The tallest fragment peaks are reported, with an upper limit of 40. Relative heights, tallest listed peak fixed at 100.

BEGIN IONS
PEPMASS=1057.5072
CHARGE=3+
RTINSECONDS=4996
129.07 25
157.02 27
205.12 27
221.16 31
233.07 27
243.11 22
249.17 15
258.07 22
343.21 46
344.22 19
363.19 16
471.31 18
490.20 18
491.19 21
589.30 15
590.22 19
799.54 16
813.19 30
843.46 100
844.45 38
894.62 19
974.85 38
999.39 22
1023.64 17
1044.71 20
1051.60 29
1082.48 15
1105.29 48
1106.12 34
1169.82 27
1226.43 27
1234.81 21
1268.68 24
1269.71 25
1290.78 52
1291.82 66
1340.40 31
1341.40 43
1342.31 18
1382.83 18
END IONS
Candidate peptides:
#1 TMEQVNSCTALQHLDLSDNNIPQIGDVSK - weak
Precursor neutral mass: 3169.500 Da
Ion assignments: 843.46 = y8, 1234.81 = y23++, 1291.82 = y24++, 1341.40 = y25++, 894.62 = y25+++, 233.07 = b2, 490.20 = b4, 589.30 = b5, 129.07 = y1-H2O, 1044.71 = y19-H2O++, 205.12 = a2, 844.45 = y8 iso1

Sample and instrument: Source species: Mus musculus. Sample conditions: strain: Swiss; material: brain synaptic membrane fraction; time: postnatal day 15. Protein digestion was performed with trypsin. Fragment spectra were generated by HCD and measured on Orbitrap Fusion. Fragment m/z values are accurate only to about 0.5.